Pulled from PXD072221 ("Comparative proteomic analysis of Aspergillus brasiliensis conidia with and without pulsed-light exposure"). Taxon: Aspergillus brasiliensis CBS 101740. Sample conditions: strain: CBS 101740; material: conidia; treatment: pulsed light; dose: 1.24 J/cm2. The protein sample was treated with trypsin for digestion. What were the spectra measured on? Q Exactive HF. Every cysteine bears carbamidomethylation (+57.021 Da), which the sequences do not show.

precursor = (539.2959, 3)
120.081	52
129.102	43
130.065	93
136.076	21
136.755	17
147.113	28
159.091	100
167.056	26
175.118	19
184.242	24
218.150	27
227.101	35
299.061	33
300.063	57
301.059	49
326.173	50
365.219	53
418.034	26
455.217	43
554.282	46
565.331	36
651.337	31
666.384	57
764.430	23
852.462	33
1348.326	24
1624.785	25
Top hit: VPEVEPIWTSIFAK (confident, 99%)
Molecular formula: C78H118N16O21 | Theoretical neutral mass: 1614.8657 Da | Error: +0.1 ppm | Bond coverage: 9 of 13 | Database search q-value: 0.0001 | Precursor neutral mass: 1614.866 Da | Residues whose order the peaks leave open: V1-E3, V4-E5, S10-I11
Interpreted peaks: 159.091 -> Imm-W, 666.384 -> y6, 365.219 -> y3, 120.081 -> Imm-F, 326.173 -> b3, 554.282 -> b5, 455.217 -> PEVE internal, 129.102 -> y1-H2O, 565.331 -> y5, 227.101 -> PE internal, 852.462 -> y7, 651.337 -> b6, 147.113 -> y1, 218.150 -> y2